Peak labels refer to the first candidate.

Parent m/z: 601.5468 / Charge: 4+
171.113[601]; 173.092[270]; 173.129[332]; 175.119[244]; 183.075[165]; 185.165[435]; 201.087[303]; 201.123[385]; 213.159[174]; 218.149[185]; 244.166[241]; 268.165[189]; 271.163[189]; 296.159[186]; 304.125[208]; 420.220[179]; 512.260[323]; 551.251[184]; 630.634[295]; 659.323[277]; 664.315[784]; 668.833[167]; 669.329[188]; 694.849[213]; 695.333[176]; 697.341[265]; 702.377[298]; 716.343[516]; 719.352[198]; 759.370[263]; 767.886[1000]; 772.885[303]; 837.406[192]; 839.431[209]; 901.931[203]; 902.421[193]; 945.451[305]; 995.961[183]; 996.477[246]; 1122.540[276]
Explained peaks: 702.38 -> y6 | 839.43 -> y7 | 420.22 -> y7^2+ | 716.34 -> y12^2+ | 772.89 -> y13^2+ | 837.41 -> y14^2+ | 901.93 -> y15^2+ | 945.45 -> y16^2+ | 630.63 -> y16^3+ | 995.96 -> y17^2+ | 664.32 -> y17^3+ | 697.34 -> y18^3+ | 201.09 -> b2 | 183.08 -> b2-H2O | 296.16 -> b3-H2O | 173.09 -> a2 | 171.11 -> internal IG | 173.13 -> internal VT-CO | 185.17 -> internal IV-CO | 201.12 -> internal VT | 213.16 -> internal IV
Proposed peptide: EAIVTSEEIGKDYEHVEAQQK (firm)
PTMs: none | Molecular formula: C103H163N27O39 | Calculated monoisotopic mass: 2402.1601 Da | Precursor error: -0.9 ppm | Bond coverage: 10 of 20 | Observed mass: 2402.158 Da | Stretches of unproven order: E1-A2, G10-E14, V16-K21

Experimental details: organism=Pocillopora acuta. Recorded for this sample: material: whole larvae (pool of 10); time: stage 4 settler. Enzyme: trypsin. Instrument used: Q Exactive HF. Fragmentation used: HCD.